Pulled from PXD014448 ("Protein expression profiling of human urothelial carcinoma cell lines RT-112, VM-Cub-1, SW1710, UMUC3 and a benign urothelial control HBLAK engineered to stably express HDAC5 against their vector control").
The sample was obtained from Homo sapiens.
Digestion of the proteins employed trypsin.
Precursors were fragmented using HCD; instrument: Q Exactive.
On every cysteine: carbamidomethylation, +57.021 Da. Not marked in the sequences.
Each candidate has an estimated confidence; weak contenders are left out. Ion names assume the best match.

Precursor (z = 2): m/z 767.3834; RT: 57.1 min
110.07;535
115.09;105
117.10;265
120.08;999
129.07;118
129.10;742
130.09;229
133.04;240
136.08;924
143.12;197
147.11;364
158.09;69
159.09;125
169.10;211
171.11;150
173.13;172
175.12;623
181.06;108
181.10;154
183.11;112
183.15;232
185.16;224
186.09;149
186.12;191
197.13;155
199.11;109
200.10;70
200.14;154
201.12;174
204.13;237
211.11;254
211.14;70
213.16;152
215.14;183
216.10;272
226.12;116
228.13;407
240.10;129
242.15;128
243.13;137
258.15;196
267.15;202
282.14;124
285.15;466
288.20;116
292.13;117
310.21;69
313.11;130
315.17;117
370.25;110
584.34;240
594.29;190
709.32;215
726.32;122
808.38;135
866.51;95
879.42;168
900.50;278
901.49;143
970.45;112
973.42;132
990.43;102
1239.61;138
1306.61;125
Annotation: y1 +K at 147.11 | y2 +G at 204.13 | y5 +NFE at 594.29 | y6 +D at 709.32 | y7 +V at 808.38 | y8 +A at 879.42 | y12 at 1306.61 | b2 +VQ at 228.13 | b3 +G at 285.15 | y1-H2O at 129.10 | y1-NH3 at 130.09 | y2-H2O at 186.12 | y3-H2O at 315.17 | b2-NH3 at 211.11 | a2 at 200.14 | imm(F) at 120.08
Ranking:
1. VQGLEQAVDNFEGK (99%)
PTMs: none | Theoretical neutral mass: 1532.7471 Da | Precursor mass error: +3.4 ppm | Matched intensity: 36% | Backbone bonds with an ion: 8 of 13 | Protein match: BAG family molecular chaperone regulator 3 (BAG3, O95817) | Location: 432-445 | Measured neutral mass: 1532.752 Da | Stretches of unproven order: V1-Q2, L4-Q6, N10-E12